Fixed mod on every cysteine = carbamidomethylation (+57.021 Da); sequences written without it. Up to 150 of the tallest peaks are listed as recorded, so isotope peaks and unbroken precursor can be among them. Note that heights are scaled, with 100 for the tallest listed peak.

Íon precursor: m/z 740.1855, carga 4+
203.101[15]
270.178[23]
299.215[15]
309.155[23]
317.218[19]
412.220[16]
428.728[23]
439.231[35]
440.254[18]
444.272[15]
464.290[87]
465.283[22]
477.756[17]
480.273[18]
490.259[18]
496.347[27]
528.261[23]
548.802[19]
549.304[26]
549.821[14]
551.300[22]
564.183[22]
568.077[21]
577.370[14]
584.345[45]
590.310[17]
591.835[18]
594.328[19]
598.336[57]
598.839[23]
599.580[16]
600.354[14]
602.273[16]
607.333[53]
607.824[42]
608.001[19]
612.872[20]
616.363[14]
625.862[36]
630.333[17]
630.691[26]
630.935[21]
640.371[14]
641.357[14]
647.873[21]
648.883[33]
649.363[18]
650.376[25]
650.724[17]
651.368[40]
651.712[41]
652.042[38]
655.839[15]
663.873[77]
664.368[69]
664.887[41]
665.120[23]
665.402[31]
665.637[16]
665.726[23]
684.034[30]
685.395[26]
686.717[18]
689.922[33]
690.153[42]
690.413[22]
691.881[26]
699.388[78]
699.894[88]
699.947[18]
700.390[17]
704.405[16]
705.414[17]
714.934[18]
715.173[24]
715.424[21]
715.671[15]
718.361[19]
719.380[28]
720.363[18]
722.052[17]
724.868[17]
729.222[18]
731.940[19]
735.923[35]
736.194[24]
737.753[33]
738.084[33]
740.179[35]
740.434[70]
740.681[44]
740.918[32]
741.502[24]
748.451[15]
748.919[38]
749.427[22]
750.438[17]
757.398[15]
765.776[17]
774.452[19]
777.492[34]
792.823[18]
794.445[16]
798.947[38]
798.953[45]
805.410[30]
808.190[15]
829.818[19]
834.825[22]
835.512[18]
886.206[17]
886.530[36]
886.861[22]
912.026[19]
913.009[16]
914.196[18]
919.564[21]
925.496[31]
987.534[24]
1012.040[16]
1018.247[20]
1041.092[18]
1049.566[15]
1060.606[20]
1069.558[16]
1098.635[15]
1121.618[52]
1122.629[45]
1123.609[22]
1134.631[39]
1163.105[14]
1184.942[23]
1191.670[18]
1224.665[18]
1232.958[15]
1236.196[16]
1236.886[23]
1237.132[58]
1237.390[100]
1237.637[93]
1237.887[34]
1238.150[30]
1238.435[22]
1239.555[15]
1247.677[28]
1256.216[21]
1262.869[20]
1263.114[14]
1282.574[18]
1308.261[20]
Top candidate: TTVHFNRPFLIAVVLKDTQSIIFLGK (strong)
Modified residues: none | Molecular formula: C140H225N35O35 | Theoretical neutral mass: 2956.6902 Da | Error: +7.7 ppm | Share of listed intensity explained: 26% | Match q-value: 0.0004 | Source protein: Uncharacterized protein (LOC101116892, A0AC11BCX1) | Residues: 440-465 | Protein's organism: Ovis aries | Precursor neutral mass: 2956.713 Da | Stretches of unproven order: F5-R7, P8-L10, V14-K16, T18-Q19, L24-K26
Ions assigned:
b2: 203.10
y3: 317.22
b7^2: 428.73
b4: 439.23
y8-H2O^2: 444.27
y4: 464.29
y5: 577.37
b10^2: 607.33
y11-H2O^2: 616.36
b17^3: 651.37
b11^2: 663.87
y23^4: 664.89
b12^2: 699.39
b12^2 iso1: 699.89
b12^2 iso2: 700.39
precursor-NH3^4: 735.92
precursor^4: 740.18
precursor^4 iso1: 740.43
precursor^4 iso2: 740.68
b13^2: 748.92
b13^2 iso1: 749.43
y7: 777.49
b21^3: 794.45
y10: 1121.62
y10 iso1: 1122.63
b20^2: 1134.63

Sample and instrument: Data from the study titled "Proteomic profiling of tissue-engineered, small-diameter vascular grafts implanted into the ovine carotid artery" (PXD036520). Species: Ovis aries. Cleaved with trypsin. Source instrument: timsTOF Pro.